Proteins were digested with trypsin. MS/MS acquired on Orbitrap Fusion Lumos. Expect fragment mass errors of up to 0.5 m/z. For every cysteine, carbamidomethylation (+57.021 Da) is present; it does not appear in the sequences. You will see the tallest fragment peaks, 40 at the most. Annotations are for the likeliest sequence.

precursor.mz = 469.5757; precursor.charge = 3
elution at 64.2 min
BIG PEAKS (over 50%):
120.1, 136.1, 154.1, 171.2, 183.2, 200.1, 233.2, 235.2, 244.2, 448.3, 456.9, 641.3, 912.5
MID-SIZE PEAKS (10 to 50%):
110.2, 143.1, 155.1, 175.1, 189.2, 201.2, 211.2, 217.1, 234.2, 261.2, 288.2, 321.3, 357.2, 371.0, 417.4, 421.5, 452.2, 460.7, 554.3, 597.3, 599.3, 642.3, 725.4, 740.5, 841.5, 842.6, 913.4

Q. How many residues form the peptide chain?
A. Its length is 12 residues.

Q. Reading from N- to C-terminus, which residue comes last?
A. Arginine, R.

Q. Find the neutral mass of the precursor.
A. 1405.705 Da, found by subtracting 1.00728 from the m/z and multiplying the difference by 3.

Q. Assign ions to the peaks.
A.
mz,ion
175.1,y1+
288.2,y2+
417.4,y3+
554.3,y4+
641.3,y5+
740.5,y6+
371.0,y6++
841.5,y7+
421.5,y7++
912.5,y8+
456.9,y8++
235.2,b2+
217.1,b2-H2O+
110.2,imm H
120.1,imm F
642.3,y5+ 13C
842.6,y7+ 13C
913.4,y8+ 13C

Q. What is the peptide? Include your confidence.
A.
* SM(ox)FLATVSHELR (prob. 99%)

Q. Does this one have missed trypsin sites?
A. Missed cleavages: none.

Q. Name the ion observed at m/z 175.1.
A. At m/z 175.1 the ion is y1+, which denotes the last residue (R), charge 1+.

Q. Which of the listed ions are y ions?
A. y1, y2, y3, y4, y5, y6, y7 and y8.

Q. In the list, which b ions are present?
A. b2.